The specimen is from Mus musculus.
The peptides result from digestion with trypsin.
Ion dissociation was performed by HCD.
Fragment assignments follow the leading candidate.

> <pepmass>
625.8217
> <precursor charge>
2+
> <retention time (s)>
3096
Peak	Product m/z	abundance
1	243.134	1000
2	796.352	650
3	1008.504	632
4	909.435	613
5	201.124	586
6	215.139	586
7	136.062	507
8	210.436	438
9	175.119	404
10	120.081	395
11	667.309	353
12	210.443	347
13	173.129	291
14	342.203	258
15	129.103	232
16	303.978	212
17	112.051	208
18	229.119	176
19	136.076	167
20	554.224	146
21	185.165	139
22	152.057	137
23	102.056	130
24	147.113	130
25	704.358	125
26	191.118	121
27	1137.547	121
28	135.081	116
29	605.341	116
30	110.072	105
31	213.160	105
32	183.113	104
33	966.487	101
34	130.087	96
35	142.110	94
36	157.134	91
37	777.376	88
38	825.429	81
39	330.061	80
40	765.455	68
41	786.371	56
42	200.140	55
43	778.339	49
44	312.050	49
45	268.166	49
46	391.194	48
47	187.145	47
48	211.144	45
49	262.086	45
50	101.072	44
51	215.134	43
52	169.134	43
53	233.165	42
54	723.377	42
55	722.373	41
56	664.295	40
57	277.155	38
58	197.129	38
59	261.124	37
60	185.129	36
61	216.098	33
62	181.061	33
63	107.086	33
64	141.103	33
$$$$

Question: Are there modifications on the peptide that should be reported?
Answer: Modified: yes (dioxidation on M7).

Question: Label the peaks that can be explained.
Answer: y1 (175.119), y3 (391.194), y4 (554.224), y5 (667.309), y6 (796.352), y7 (909.435), y8 (1008.504), y9 (1137.547), b2 (243.134), b3 (342.203), y6-H2O (778.339), a2 (215.139), internal-VI-CO (185.165), internal-EV-CO (201.124), internal-VI (213.160), internal-EV (229.119), imm. E (102.056)

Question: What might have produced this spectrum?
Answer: IEVIEIM[+31.9898]TDR
ID confidence: 90%
Lower-ranked matches: -

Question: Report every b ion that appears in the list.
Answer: b2 and b3.

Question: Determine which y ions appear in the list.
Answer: y1, y3, y4, y5, y6, y7, y8 and y9.

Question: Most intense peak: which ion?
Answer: At m/z 243.134: b2, corresponding to the first 2 residues (IE), charge 1+.

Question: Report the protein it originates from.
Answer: Heterogeneous nuclear ribonucleoprotein A1 (Hnrnpa1, P49312), residues 131 to 140 (not unique: other genes encoding it, 1).